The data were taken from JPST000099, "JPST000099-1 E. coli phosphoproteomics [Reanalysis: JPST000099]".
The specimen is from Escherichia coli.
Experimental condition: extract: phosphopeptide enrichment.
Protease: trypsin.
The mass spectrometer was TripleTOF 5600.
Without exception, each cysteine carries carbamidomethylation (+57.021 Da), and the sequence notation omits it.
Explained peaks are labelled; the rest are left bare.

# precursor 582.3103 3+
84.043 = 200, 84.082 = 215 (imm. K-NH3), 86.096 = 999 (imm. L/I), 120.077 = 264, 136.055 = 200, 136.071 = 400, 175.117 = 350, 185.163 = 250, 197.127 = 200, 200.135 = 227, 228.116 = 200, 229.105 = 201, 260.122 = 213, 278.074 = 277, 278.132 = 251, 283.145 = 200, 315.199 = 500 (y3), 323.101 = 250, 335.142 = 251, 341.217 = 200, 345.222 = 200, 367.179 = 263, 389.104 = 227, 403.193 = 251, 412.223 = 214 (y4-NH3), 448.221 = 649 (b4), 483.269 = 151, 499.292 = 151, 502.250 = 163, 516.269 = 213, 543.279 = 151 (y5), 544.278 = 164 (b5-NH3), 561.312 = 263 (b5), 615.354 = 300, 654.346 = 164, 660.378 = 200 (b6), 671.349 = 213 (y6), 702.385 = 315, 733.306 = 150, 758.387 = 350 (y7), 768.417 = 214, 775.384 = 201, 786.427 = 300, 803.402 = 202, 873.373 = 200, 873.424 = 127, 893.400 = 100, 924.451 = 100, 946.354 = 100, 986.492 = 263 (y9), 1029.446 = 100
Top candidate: LGYNLVVLDSQNNPAK [0.99]
PTMs: none; Formula: C77H125N21O25; Calculated mass: 1743.9155 Da; Measured neutral mass: 1743.909 Da